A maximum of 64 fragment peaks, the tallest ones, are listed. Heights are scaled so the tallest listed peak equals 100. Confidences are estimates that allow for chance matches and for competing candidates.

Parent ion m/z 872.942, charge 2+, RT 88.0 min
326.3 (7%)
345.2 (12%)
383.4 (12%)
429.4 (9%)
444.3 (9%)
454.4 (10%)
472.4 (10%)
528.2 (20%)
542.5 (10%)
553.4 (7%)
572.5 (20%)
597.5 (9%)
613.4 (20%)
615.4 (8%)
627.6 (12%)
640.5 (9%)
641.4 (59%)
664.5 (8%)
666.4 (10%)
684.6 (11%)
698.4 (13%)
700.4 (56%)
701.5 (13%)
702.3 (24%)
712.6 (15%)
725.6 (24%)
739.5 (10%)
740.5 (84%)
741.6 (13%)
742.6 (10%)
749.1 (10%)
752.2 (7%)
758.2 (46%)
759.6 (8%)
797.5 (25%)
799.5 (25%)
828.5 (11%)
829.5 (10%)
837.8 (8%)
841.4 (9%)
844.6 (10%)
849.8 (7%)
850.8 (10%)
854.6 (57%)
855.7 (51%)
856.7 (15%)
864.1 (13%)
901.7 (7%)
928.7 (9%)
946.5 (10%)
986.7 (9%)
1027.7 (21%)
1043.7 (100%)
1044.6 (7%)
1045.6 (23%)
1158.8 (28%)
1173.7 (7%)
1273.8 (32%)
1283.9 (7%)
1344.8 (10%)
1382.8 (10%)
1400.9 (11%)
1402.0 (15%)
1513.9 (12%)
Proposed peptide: ETLGADDPFVQQVLGR
Posterior probability: 99%
Not ruled out: none
Elemental formula: C76H121N21O26
Explained intensity: 42%
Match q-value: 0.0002
Protein: Dipeptidyl-peptidase (MXAN_0870, Q1DDZ2)
Residues: 443-458
Protein's organism: Myxococcus xanthus
Residues whose order the peaks leave open: E1-T2, L3-G4, P8-F9, G15-R16
Fragment assignments: y3 at 345.2; y4 at 444.3; y5 at 572.5; y6 at 700.4; y7 at 799.5; y9 at 1043.7; y10 at 1158.8; y11 at 1273.8; y12 at 1344.8; y14^2 at 758.2; b5 at 472.4; b7 at 702.3; b9 at 946.5; b10 at 1045.6; b11 at 1173.7; b14 at 1513.9; y14-H2O^2 at 749.1; b3-H2O at 326.3; b4-H2O at 383.4; b5-H2O at 454.4; b13-H2O at 1382.8; p-H2O^2 at 864.1; y9 M+1 at 1044.6

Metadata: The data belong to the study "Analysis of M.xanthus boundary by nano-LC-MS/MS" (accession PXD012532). The sample analysed here came from Myxococcus xanthus DK 1622. Experimental condition: strain: DK1622; material: colony cells from interaction zone; medium: CTT agar (1.5%); pairing: wild type with wild type (non-boundary); genotype: wild type. Proteins were subjected to digestion with trypsin. Peptides were fragmented with CID and the spectra were recorded on LTQ Orbitrap Velos. Fragment masses are of low resolution, good to about 0.5 m/z.